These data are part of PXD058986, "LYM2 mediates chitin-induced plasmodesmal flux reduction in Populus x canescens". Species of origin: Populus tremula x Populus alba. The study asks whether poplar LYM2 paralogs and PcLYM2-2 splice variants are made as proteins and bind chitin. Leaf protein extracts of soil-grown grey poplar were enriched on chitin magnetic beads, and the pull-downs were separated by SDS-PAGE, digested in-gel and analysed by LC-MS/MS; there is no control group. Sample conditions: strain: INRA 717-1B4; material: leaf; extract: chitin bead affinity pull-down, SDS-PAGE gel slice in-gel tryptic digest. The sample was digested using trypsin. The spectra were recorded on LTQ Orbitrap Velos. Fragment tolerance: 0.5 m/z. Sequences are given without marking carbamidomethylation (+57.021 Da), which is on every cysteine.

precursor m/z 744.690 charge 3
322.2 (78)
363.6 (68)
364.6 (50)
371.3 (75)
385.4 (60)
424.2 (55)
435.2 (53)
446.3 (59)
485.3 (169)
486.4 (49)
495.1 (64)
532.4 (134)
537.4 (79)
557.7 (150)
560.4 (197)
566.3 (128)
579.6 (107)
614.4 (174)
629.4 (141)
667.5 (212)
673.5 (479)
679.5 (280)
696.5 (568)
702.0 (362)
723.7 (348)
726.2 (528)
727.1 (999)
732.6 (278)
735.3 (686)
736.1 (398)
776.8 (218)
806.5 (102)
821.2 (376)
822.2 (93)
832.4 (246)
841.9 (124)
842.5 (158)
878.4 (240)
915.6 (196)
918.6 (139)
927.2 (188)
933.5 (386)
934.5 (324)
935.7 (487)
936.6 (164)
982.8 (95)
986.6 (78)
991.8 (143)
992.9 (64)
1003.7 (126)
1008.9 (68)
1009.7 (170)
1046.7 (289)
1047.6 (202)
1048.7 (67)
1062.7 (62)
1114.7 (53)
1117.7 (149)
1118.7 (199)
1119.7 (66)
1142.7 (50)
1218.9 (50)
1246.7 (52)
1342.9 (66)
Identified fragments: 322.2 -> y2 +FR | 435.2 -> y3 +L | 532.4 -> y4 +P | 726.2 -> y6 +GH | 1114.7 -> y9 +GW(diox)L | 614.4 -> y10^2 +I | 735.3 -> y13^2 +GIA | 878.4 -> y16^2 +NGD | 935.7 -> y17^2 +D | 673.5 -> y18^3 +M(ox) | 1118.7 -> b12 | 841.9 -> b17-H2O^2 | 821.2 -> b9 or y15^2 | 1119.7 -> b12 13C
Likeliest peptide: AGSM(ox)DNGDGIAIGW(diox)LGHPLFR
Certainty: 85%
Matched intensity: 29%
Bond coverage: 10 of 20
Order taken from the database: A1-S3, N6-D8, G9-A11, G13-L15, G16-H17, F20-R21